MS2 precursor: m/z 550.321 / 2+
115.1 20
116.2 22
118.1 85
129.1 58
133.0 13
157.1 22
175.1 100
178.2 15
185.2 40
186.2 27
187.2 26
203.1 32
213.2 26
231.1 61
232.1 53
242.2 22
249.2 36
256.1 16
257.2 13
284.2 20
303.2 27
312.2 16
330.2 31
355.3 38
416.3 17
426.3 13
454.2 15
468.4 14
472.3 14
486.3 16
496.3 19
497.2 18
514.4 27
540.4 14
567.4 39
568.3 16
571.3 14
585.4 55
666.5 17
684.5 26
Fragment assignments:
* 118.1 = y1 +V
* 175.1 = y2 +G
* 303.2 = y4 +AG
* 416.3 = y5 +I
* 231.1 = b2 +TE
* 330.2 = b3 +V
* 514.4 = b5 +LA
* 585.4 = b6 +A
* 684.5 = b7 +V
* 312.2 = b3-H2O
* 496.3 = b5-H2O
* 203.1 = a2
* 486.3 = a5
Proposed peptide: TEVLAAVIAGGV (secure, 99%)
Modifications: none
Molecular formula: C49H86N12O16
Calculated monoisotopic mass: 1098.6285 Da
Explained intensity: 44%
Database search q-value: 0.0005
Measured neutral mass: 1098.627 Da
Specificity: one end was not made by the enzyme
Order taken from the database: T1-E2, L4-A5, A9-G10

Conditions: Protease for the digest: trypsin. Acquired with HCD fragmentation. Expect fragment mass errors of up to 0.5 m/z.